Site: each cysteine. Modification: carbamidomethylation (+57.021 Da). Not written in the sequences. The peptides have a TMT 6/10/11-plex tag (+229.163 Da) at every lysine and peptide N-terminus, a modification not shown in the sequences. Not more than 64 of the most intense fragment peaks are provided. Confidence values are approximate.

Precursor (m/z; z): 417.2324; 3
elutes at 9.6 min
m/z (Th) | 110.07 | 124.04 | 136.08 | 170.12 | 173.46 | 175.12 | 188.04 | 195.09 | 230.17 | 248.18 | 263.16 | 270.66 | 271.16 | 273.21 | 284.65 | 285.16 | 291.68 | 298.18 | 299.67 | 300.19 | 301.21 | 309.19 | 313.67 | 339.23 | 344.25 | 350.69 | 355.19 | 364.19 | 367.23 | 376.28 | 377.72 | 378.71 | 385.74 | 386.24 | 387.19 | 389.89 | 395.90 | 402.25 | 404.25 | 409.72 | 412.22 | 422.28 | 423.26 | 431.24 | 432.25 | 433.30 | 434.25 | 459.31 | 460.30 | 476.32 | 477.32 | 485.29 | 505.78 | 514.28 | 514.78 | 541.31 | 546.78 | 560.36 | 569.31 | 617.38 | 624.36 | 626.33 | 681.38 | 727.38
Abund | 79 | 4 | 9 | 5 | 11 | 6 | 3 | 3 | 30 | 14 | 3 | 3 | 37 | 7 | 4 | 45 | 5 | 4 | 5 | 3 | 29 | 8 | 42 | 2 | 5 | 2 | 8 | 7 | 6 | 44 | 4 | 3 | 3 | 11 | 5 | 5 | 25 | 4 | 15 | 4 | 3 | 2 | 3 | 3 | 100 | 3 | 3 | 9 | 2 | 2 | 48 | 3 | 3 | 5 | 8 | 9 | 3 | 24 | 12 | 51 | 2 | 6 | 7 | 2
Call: AMHGM(ox)TK - confident
Calculated mass: 1248.6724 Da
Precursor mass error: +2.3 ppm
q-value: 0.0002
Observed mass: 1248.675 Da
Annotated peaks: 110.07: imm. H; 195.09: int. HG; 230.17: cleaved tag; 273.21: a1; 285.16: b3++; 301.21: b1; 313.67: b4++; 376.28: y1; 377.72: y5-CH4SO++; 387.19: b5++; 395.90: prec-CH4SO+++; 404.25: a2; 409.72: y5++; 432.25: b2; 459.31: y2-H2O; 460.30: y2-NH3; 477.32: y2; 541.31: a3; 560.36: y3-CH4SO; 569.31: b3; 617.38: y4-CH4SO; 624.36: y3; 626.33: b4; 681.38: y4

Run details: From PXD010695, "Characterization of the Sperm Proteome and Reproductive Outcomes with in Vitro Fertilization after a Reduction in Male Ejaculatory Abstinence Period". Sample source (organism): Homo sapiens. The proteins were cleaved with trypsin. Instrument: Orbitrap Fusion; fragmentation: HCD.